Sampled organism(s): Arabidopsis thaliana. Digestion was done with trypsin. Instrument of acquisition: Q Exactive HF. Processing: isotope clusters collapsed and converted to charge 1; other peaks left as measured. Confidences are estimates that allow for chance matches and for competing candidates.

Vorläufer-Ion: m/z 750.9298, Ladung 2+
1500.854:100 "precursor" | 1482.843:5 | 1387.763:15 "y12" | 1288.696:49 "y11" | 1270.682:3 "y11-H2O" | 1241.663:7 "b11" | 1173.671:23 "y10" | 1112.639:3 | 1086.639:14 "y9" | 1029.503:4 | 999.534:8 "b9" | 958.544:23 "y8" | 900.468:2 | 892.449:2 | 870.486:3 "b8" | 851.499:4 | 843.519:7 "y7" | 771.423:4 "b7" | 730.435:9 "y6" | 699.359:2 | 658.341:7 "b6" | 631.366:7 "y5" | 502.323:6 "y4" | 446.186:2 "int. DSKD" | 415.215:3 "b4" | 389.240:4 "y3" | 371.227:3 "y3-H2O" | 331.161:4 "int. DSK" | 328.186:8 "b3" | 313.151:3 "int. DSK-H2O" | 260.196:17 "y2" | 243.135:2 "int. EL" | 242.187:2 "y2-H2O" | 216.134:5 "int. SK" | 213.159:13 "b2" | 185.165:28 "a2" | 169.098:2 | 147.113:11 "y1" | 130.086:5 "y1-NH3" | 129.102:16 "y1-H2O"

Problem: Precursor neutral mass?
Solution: With 1.00728 as the proton mass, (m/z − 1.00728) × 2 = 1499.845 Da.

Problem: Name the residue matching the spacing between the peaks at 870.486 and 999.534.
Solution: Subtraction gives 129.048, which matches the residue mass of glutamate (E) (129.043).

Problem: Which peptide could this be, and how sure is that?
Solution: LVDSKDIVELELK
Certainty: 99%
Also possible: none in contention

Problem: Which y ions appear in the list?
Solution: y1, y2, y3, y4, y5, y6, y7, y8, y9, y10, y11 and y12.

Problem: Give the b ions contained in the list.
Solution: b2, b3, b4, b6, b7, b8, b9 and b11.

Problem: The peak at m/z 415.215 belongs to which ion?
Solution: At m/z 415.215: b4, corresponding to the first 4 residues (LVDS), charge 1+.

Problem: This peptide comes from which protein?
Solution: Biotin carboxyl carrier protein of acetyl-CoA carboxylase 2, chloroplastic (BCCP2, Q9LLC1), residues 99 to 111; it is shared, with other genes numbering 1.